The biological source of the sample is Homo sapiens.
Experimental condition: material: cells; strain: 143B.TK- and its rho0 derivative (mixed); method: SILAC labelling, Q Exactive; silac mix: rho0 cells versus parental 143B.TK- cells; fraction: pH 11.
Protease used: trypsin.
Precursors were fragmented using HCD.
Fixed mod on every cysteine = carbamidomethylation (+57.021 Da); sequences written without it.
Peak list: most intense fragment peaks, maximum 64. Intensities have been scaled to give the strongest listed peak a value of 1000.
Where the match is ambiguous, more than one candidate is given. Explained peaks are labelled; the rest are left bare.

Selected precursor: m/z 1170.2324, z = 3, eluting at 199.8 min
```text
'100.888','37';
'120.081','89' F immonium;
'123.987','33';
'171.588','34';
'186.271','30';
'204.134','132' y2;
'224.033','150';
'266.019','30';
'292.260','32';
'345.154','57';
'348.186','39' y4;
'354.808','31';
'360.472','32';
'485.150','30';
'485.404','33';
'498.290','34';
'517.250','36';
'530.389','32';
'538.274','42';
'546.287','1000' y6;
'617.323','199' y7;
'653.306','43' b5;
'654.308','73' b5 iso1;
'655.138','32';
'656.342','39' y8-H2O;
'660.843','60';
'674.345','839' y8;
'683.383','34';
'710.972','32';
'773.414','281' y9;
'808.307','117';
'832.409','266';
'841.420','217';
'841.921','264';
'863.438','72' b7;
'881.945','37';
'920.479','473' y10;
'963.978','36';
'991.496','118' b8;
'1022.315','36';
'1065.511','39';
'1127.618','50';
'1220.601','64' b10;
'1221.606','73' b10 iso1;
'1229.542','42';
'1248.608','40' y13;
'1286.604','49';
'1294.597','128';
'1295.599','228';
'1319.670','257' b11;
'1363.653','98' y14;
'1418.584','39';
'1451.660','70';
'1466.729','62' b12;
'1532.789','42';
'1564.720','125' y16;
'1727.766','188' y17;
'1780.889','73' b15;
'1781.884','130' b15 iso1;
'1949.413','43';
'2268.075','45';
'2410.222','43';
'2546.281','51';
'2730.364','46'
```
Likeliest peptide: FPFFNPIQTQVFNTVYNSDDNVFVGAPTGSGK via the M+1 peak
Probability correct: 0.90
PTMs: none; Calculated mass: 3506.6783 Da; Explained intensity: 62%; Bonds covered: 17 of 31; Protein: U5 small nuclear ribonucleoprotein 200 kDa helicase (SNRNP200, O75643); Residues: 1325-1356; Organism: Homo sapiens; Neutral mass: 3507.675 Da (M+1 peak)